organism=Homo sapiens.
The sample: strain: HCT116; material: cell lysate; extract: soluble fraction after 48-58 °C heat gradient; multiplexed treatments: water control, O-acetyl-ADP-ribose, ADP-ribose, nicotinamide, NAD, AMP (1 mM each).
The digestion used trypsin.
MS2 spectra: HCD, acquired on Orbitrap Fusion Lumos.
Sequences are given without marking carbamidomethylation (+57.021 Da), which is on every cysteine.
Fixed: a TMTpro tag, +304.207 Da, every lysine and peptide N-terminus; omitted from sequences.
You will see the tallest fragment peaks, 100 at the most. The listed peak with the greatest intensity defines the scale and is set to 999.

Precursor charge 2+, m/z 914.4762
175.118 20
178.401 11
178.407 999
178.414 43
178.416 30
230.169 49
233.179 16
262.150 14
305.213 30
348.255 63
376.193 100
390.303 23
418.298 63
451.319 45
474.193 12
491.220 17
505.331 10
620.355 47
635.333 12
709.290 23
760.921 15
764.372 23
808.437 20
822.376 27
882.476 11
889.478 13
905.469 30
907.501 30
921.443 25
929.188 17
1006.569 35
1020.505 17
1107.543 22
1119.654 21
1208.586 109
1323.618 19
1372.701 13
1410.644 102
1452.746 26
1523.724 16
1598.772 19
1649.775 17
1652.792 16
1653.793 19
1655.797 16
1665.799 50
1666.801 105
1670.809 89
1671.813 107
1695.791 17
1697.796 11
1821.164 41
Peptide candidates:
  ISDTSVVLSMDNSR, 99%
Molecular formula: C69[13C]7H131N19[15N]2O28S; Calculated mass: 1826.9369 Da; Error: +0.5 ppm; Share of listed intensity explained: 31%; Cleavages seen: 12 of 13; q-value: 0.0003; Order not fixed by the main ion series: S9-M10
Interpreted peaks: y1 (175.118), y2 (262.150), intact tag (305.213), y3 (376.193), a1 (390.303), b1 (418.298), y4-NH3 (474.193), y4 (491.220), b2 (505.331), b3 (620.355), y6 (709.290), b5 (808.437), y7 (822.376), precursor-H2O^2+ (905.469), b6 (907.501), y8 (921.443), b7 (1006.569), y9 (1020.505), y10 (1107.543), b8 (1119.654), y11 (1208.586), y12 (1323.618), y13 (1410.644), b11 (1452.746)